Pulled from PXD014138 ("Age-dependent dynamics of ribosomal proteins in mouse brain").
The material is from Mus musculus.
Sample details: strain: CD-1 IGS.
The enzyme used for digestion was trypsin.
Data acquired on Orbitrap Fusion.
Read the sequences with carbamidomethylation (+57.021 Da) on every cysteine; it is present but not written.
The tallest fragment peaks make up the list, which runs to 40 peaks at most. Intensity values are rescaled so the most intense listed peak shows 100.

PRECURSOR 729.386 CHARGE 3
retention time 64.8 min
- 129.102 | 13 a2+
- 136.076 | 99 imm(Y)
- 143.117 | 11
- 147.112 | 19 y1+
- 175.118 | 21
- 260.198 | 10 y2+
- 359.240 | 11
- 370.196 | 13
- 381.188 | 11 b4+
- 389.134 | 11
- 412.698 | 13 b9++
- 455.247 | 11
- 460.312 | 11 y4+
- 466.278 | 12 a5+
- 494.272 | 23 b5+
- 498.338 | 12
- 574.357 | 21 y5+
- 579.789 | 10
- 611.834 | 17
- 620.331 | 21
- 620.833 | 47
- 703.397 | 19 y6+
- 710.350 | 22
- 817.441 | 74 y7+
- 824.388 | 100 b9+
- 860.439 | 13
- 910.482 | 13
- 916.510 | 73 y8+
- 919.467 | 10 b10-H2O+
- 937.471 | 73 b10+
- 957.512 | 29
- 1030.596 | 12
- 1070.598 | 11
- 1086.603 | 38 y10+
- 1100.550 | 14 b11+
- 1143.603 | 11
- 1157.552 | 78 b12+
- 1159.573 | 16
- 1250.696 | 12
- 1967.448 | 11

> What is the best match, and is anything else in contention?
1) VGSHITGGDIYGIVNENSLIK | 0.99

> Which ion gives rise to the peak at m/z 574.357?
m/z 574.357 is y5+: the last 5 residues (NSLIK), charge 1+.

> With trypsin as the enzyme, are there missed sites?
There are none.